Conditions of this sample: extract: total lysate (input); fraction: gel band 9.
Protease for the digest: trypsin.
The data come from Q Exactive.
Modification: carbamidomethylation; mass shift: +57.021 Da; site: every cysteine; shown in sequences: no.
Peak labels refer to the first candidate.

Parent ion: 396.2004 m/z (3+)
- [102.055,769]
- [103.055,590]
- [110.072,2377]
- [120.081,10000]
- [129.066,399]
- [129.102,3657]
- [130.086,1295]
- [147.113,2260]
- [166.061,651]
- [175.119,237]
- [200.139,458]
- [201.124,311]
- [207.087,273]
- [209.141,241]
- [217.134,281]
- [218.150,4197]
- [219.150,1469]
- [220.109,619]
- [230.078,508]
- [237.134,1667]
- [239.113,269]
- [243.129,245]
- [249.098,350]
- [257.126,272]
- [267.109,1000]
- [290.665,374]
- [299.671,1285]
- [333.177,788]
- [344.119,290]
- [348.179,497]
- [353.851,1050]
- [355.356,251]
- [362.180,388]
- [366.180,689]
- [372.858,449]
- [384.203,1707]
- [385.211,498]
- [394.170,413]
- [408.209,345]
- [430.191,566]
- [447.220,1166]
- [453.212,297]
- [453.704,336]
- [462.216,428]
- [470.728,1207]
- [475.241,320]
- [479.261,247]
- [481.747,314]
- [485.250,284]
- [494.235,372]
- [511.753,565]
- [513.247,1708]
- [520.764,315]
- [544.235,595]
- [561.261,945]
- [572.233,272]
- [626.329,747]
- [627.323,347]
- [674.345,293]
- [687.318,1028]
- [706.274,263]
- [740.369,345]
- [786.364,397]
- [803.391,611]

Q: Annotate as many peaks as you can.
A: {"imm F": 120.08, "y2+": 218.15, "y1-H2O+": 129.10, "imm H": 110.07, "y1+": 147.11, "b4+": 513.25, "b3+": 384.20, "internal VH": 237.13, "a2+": 219.15, "y1-NH3+": 130.09, "y8++": 470.73, "y4+": 447.22, "internal HE": 267.11, "y5+": 561.26, "y3+": 333.18, "imm E": 102.06, "b5+": 626.33, "internal VHE": 366.18, "y7+": 803.39, "y5-NH3+": 544.24, "y4-NH3+": 430.19, "y9-NH3++": 511.75, "internal ND": 230.08, "y2-H2O+": 200.14, "y8-NH3++": 462.22, "y7-NH3+": 786.36, "b6-NH3++": 362.18, "internal HELN": 494.24, "internal HE-H2O": 249.10, "b6+": 740.37, "y2-NH3+": 201.12, "y6+": 674.35, "internal NND": 344.12, "a4+": 485.25, "b4++": 257.13, "internal HE-CO": 239.11, "internal VHEL": 479.26, "internal VH-CO": 209.14}

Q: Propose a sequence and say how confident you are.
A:
1. FVHELNNDAK (confidence 99%)